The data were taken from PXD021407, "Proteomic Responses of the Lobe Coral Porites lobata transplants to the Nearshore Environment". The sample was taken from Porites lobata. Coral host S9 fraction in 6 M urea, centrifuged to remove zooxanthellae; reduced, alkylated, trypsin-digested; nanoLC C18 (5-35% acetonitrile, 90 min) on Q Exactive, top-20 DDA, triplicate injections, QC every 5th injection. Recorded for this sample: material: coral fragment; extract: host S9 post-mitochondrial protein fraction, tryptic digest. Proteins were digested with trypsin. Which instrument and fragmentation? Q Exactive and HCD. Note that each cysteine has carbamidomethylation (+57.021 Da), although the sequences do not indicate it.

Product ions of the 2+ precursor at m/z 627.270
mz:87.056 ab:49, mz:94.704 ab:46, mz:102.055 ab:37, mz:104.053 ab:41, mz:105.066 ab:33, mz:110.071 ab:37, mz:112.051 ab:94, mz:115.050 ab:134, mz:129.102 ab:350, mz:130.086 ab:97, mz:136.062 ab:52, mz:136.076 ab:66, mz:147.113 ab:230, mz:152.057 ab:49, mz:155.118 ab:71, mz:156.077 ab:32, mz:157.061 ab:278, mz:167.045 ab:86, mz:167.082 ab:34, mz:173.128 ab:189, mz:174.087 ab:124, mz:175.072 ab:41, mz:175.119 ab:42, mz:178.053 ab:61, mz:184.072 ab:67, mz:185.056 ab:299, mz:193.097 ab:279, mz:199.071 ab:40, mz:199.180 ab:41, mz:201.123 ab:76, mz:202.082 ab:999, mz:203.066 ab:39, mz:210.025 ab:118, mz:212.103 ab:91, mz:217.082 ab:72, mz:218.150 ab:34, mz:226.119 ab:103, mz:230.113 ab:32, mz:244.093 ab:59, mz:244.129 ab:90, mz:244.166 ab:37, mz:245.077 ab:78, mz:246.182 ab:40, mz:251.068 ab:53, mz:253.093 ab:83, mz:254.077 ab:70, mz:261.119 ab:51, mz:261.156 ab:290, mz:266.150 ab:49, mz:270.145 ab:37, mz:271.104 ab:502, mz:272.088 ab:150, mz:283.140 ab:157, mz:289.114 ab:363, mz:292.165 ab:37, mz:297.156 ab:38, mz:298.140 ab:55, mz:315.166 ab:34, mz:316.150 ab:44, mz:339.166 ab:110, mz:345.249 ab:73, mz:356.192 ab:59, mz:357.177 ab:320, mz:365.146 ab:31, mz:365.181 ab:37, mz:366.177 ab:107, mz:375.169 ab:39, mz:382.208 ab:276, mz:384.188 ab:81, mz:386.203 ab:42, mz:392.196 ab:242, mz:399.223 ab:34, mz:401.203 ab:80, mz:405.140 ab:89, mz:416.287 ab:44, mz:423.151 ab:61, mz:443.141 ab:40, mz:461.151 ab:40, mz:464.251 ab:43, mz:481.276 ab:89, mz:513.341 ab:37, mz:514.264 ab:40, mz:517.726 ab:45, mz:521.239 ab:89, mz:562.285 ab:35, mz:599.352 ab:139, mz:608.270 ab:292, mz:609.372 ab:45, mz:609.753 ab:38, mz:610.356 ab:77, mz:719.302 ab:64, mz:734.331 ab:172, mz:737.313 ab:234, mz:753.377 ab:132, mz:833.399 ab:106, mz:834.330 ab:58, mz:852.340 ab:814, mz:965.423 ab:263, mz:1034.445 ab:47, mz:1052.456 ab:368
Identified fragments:
y1 +K	147.11
y2 +N	261.16
y3 +M	392.20
y4 +E	521.24
y5 +S	608.27
y6 +E	737.31
y7 +D	852.34
y8 +L	965.42
y9 +S	1052.46
b2 +SN	202.08
b3 +S	289.11
y1-H2O	129.10
y1-NH3	130.09
y2-NH3	244.13
y3-NH3	375.17
y6-H2O	719.30
y7-H2O	834.33
y9-H2O	1034.45
y9-H2O++	517.73
b2-H2O	184.07
b2-NH3	185.06
b3-H2O	271.10
b3-NH3	272.09
b4-H2O	384.19
a2	174.09
a3	261.12
int SL-CO	173.13
int ES-H2O	199.07
int SL	201.12
int ES	217.08
int DE	245.08
int NSL-H2O	297.16
int SLD-H2O	298.14
int NSL	315.17
int SLD	316.15
int DESE	461.15
N immonium	87.06
E immonium	102.06
M immonium	104.05
Candidate: SNSLDESEMNK (0.99)
Modified residues: none
Formula: C48H80N14O23S
Theoretical neutral mass: 1252.5241 Da
Source protein: Tumor protein D54 (PLOB_00011640, A0ABN8QW92)
Taxon: Porites lobata
Measured neutral mass: 1252.525 Da
Residues the ladder does not order: S1-N2